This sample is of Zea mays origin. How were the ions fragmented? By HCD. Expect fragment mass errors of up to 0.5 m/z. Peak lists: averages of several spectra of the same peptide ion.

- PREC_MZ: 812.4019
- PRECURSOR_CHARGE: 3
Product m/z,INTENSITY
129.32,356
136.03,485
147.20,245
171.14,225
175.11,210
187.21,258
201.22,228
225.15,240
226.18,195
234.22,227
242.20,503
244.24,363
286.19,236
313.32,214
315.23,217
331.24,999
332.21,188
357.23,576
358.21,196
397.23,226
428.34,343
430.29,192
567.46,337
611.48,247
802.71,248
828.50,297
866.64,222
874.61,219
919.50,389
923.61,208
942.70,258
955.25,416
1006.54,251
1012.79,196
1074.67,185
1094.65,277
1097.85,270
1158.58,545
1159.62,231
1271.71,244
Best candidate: IQDAVAAYFNAISM[+15.9949]EVEHVPSK
P(correct): 99%
Next best: none
Share of listed intensity explained: 58%
Bond coverage: 13 of 21
Order not fixed by the main ion series: I1-Q2, A7-Y8, F9-A11, S13-E17
Peak labels:
147.20  y1
234.22  y2
331.24  y3
430.29  y4
567.46  y5
1158.58  y10
1271.71  y11
802.71  y14²⁺
919.50  y16²⁺
955.25  y17²⁺
1097.85  y20²⁺
242.20  b2
357.23  b3
428.34  b4
313.32  y3-H2O
225.15  b2-NH3
136.03  Imm-Y
358.21  b3 13C
1159.62  y10 13C